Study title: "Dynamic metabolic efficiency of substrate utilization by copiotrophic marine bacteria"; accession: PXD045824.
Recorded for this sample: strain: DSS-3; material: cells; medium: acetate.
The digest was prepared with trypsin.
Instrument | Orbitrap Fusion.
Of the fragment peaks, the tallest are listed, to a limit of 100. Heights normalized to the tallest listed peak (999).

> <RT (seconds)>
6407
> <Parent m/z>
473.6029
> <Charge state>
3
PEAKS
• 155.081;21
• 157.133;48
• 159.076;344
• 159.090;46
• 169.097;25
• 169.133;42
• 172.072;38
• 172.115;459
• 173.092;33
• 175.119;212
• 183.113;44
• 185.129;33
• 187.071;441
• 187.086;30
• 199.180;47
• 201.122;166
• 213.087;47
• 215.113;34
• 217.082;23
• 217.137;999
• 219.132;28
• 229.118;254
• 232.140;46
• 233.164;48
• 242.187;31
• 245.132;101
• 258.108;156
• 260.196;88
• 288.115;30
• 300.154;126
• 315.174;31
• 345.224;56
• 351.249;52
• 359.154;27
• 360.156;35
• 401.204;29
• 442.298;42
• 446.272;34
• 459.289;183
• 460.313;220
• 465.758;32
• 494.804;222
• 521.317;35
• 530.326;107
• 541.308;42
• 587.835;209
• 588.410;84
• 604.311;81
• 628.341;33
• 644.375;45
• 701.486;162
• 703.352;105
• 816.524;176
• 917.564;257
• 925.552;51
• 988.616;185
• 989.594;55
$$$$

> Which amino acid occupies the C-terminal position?
K, lysine.

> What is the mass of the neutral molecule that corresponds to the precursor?
1417.787 Da = 3 × (m/z − 1.00728).

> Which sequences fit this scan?
MLDAATDLKSLLK - 99%

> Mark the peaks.
155.081 -> int. AT-H2O; 159.076 -> int. DA-CO; 173.092 -> int. AT; 183.113 -> int. SL-H2O; 187.071 -> int. DA; 201.122 -> int. SL; 217.082 -> int. TD; 217.137 -> a2+; 229.118 -> int. LD; 242.187 -> y2-H2O+; 245.132 -> b2+; 258.108 -> int. DAA; 260.196 -> y2+; 300.154 -> int. LDA; 351.249 -> y6++; 359.154 -> int. DAAT; 360.156 -> b3+; 401.204 -> int. ATDL; 442.298 -> y4-H2O+; 459.289 -> y8++; 460.313 -> y4+; 494.804 -> y9++; 521.317 -> y10-H2O++; 530.326 -> y10++; 587.835 -> y11++; 588.410 -> y5+; 628.341 -> b12-NH3++; 644.375 -> y12++; 701.486 -> y6+; 816.524 -> y7+; 917.564 -> y8+; 988.616 -> y9+

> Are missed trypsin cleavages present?
Total missed: 1 (after K9).

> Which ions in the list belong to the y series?
y2, y4, y5, y6, y7, y8, y9, y10, y11 and y12.

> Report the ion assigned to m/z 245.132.
m/z 245.132 is labelled b2+, which refers to the first 2 residues (ML), charge 1+.